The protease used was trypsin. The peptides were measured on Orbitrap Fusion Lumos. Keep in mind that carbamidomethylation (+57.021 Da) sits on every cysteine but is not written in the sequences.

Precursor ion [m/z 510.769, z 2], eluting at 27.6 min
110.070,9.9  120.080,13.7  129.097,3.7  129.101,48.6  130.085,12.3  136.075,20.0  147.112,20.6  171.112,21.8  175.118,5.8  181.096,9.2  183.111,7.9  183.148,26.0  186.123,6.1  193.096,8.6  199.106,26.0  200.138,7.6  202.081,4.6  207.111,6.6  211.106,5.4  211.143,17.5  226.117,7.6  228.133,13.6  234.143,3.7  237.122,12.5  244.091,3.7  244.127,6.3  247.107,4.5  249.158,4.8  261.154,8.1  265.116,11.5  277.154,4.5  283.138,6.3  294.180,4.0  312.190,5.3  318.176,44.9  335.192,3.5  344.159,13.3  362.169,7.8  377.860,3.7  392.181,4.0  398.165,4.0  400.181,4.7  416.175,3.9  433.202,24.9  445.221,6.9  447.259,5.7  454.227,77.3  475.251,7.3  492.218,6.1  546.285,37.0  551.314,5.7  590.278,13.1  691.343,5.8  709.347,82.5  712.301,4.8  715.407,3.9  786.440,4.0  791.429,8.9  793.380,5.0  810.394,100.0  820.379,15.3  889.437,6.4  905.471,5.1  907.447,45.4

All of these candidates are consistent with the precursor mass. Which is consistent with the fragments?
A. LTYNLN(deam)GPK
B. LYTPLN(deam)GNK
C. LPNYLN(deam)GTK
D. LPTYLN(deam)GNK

D, namely LPTYLN(deam)GNK.

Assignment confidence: near certain
Fragment matches: y(1)-H2O (129.10), y(1)-NH3 (130.09), immonium Y (136.08), y(1) (147.11), int. PT-CO (171.11), int. PT-H2O (181.10), a(2) (183.15), int. PT (199.11), b(2) (211.14), int. TY-CO (237.12), y(2)-NH3 (244.13), int. TY-H2O (247.11), int. YL-CO (249.16), y(2) (261.15), int. TY (265.12), int. YL (277.15), b(3)-H2O (294.18), b(3) (312.19), y(3) (318.18), int. PTY-H2O (344.16), int. PTY (362.17), int. YLN(deam) (392.18), int. LN(deam)GN (400.18), y(4)-NH3 (416.18), y(4) (433.20), y(8)-H2O^2+ (445.22), a(4) (447.26), y(8)^2+ (454.23), b(4) (475.25), y(5) (546.29), int. PTYLN(deam) (590.28), y(6) (709.35), y(7) (810.39), y(8)-H2O (889.44), y(8) (907.45)